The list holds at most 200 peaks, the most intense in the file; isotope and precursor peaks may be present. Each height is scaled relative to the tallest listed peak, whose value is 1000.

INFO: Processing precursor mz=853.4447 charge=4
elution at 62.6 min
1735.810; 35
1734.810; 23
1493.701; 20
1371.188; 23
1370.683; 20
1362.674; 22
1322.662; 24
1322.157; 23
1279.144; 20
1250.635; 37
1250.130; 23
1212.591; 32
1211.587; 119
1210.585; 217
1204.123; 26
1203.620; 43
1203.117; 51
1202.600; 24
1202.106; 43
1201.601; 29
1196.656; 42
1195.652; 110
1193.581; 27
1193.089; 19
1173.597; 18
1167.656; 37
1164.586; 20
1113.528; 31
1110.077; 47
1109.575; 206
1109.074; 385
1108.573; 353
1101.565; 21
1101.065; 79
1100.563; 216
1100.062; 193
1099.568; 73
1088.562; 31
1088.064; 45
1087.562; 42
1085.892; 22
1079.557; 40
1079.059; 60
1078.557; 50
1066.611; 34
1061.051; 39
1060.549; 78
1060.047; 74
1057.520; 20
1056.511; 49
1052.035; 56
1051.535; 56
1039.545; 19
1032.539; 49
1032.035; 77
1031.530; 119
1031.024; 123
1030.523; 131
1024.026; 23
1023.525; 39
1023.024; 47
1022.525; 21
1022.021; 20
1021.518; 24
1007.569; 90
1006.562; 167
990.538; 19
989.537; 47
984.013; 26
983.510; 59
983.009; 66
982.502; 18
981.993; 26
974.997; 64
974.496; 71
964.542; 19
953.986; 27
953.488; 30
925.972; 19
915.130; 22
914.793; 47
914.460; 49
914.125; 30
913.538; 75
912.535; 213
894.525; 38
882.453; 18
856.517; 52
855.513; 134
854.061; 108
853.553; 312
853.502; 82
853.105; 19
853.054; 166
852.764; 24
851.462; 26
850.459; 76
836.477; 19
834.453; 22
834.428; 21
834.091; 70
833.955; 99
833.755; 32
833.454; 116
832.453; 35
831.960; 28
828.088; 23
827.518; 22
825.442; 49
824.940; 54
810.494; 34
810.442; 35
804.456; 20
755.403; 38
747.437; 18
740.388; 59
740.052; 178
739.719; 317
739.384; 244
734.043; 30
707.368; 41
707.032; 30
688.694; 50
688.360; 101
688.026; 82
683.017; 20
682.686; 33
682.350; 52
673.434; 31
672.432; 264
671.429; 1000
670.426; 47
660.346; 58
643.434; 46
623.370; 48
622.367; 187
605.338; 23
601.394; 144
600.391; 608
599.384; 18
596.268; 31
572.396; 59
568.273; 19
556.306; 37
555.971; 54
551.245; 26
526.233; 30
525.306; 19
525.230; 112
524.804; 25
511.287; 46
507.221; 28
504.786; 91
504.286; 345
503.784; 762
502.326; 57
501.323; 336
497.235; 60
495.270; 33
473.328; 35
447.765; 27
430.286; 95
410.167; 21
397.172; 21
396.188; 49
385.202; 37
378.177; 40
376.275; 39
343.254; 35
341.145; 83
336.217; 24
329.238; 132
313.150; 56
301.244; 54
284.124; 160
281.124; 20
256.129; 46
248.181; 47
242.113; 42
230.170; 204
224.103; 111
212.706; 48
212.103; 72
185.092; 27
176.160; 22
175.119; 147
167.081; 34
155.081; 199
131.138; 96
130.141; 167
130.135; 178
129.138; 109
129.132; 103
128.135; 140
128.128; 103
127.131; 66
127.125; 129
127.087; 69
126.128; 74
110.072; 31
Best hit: [+229.1629]-VTAVAPSGPGEPGPPSDAVFARDPMRPPGPVR
Chance of being right: 0.99
Molecular formula: C148[13C]4H241N42[15N]O44S
Error: -7.9 ppm
Intensity explained: 78%
Backbone bonds with an ion: 18 of 31
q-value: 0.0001
Measured neutral mass: 3409.750 Da
Stretches of unproven order: P15-D17, A18-D23, P24-R26, P27-V31
Assigned peaks:
* 671.429 = b5
* 503.784 = y9^2+
* 600.391 = b4
* 1109.074 = y21^2+ isotope
* 1108.573 = y21^2+
* 504.286 = y9^2+ isotope
* 501.323 = b3
* 739.719 = y21^3+ isotope
* 672.432 = b5 isotope
* 739.384 = y21^3+
* 1100.563 = y21-NH3^2+ isotope
* 912.535 = b8
* 1109.575 = y21^2+ 2nd isotope
* 230.170 = tag ion
* 155.081 = int GP
* 1100.062 = y21-NH3^2+
* 622.367 = y6
* 740.052 = y21^3+ 2nd isotope
* 130.135 = tag reporter
* 130.141 = tag reporter
* 1006.562 = y9
* 284.124 = int PGE
* 175.119 = y1
* 601.394 = b4 isotope
* 128.135 = tag reporter
* 855.513 = b7
* 329.238 = b1
* 127.125 = tag reporter
* 833.454 = y15^2+
* 525.230 = int PSGPGE
* 224.103 = int PSG-H2O
* 1195.652 = b11
* 129.138 = tag reporter
* 128.128 = tag reporter
* 129.132 = tag reporter
* 688.360 = y19^3+ isotope
* 833.955 = y15^2+ isotope
* 131.138 = tag reporter
* 430.286 = b2
* 504.786 = y9^2+ 2nd isotope
* 1007.569 = y9 isotope
* 341.145 = int GPGE
* 688.026 = y19^3+
* 1101.065 = y21-NH3^2+ 2nd isotope
* 1060.549 = y20^2+ isotope
* 913.538 = b8 isotope
* 126.128 = tag reporter
* 1060.047 = y20^2+
* 1099.568 = y21-H2O^2+
* 212.103 = int GPG
* 974.496 = y18-NH3^2+
* 834.091 = y24^3+ isotope
* 127.087 = int GP-CO
* 983.009 = y18^2+
* 127.131 = tag reporter
* 974.997 = y18-NH3^2+ isotope
* 572.396 = a4
* 983.510 = y18^2+ isotope
* 740.388 = y21^3+ 3rd isotope
* 502.326 = b3 isotope
* 1052.035 = y20-NH3^2+ isotope
* 313.150 = int APSG
* 1051.535 = y20-NH3^2+
* 301.244 = a1
* 555.971 = y15^3+
* 824.940 = y15-NH3^2+
* 856.517 = b7 isotope
* 1203.117 = b23^2+
* 688.694 = y19^3+ 2nd isotope
* 396.188 = int PSGPG
* 825.442 = y15-NH3^2+ isotope
* 914.460 = y27^3+ isotope
* 623.370 = y6 isotope
* 1023.024 = y19-NH3^2+
* 1110.077 = y21^2+ 3rd isotope
* 914.793 = y27^3+ 2nd isotope
* 989.537 = y9-NH3
* 643.434 = a5
* 256.129 = int APS
* 1203.620 = b23^2+ isotope
* 1202.106 = y23^2+ isotope
* 1196.656 = b11 isotope
* 242.113 = int PSG
* 707.368 = y20^3+ isotope
* 1023.525 = y19-NH3^2+ isotope
* 1061.051 = y20^2+ 2nd isotope
* 894.525 = b8-H2O
* 556.306 = y15^3+ isotope
* 1167.656 = a11
* 385.202 = int PMR
* 1250.635 = y24^2+ isotope
* 473.328 = a3
* 167.081 = int PS-H2O
* 1066.611 = b10
* 495.270 = y9-NH3^2+
* 833.755 = y24^3+
* 673.434 = b5 2nd isotope
* 707.032 = y20^3+
* 914.125 = y27^3+
* 526.233 = int PSGPGE isotope
* 1201.601 = y23^2+
* 1193.581 = y23-NH3^2+ isotope
* 185.092 = int PS
* 984.013 = y18^2+ 2nd isotope
* 551.245 = int PGPPSD
* 1204.123 = b23^2+ 2nd isotope
* 1322.662 = y26^2+ isotope
* 1202.600 = y23^2+ 2nd isotope
* 605.338 = y6-NH3
* 1371.188 = y27^2+ isotope
* 1322.157 = y26^2+
* 1024.026 = y19-NH3^2+ 2nd isotope
* 1250.130 = y24^2+
* 834.453 = y15^2+ 2nd isotope
* 827.518 = a7
* 915.130 = y27^3+ 3rd isotope
* 834.428 = y24^3+ 2nd isotope
* 1101.565 = y21-NH3^2+ 3rd isotope
* 397.172 = int PPSD
* 1164.586 = y22-NH3^2+
* 1370.683 = y27^2+
* 1193.089 = y23-NH3^2+
* 990.538 = y9-NH3 isotope
* 925.972 = y17-NH3^2+
* 882.453 = y16-NH3^2+

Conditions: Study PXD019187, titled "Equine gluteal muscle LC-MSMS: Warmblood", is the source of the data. The material is from Equus caballus. Conditions of this sample: strain: Warmblood; material: gluteus medius muscle; mixed groups: myofibrillar myopathy and control horses in one TMT10 set; extract: RIPA buffer protein extract, tryptic peptides. Enzymatic digestion was performed using trypsin. Run on Q Exactive HF.